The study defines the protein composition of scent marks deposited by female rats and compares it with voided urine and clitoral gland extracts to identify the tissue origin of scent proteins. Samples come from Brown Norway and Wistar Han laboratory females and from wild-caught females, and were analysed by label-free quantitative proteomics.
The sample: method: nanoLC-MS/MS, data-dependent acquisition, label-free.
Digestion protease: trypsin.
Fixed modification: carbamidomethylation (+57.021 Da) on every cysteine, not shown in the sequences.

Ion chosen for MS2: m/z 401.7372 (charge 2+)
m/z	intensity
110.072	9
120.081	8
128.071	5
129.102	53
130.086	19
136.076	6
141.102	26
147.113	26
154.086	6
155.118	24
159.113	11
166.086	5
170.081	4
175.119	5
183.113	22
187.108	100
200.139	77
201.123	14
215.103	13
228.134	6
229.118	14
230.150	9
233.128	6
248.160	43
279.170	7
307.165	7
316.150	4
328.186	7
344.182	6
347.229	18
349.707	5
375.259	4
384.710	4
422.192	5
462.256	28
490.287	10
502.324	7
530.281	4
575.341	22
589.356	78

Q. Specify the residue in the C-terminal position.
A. Lysine, i.e. K.

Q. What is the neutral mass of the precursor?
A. The expression (m/z − 1.00728) × 2 evaluates to 801.460 Da.

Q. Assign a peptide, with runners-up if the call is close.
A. NIIDVTK 0.99

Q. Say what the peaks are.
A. {"y1-H2O": 129.102, "y1-NH3": 130.086, "y1": 147.113, "a2": 200.139, "b2": 228.134, "y2-H2O": 230.150, "y2": 248.160, "y5-H2O 2+": 279.170, "internal DVT": 316.150, "internal IDV": 328.186, "y3": 347.229, "y4": 462.256, "y5": 575.341}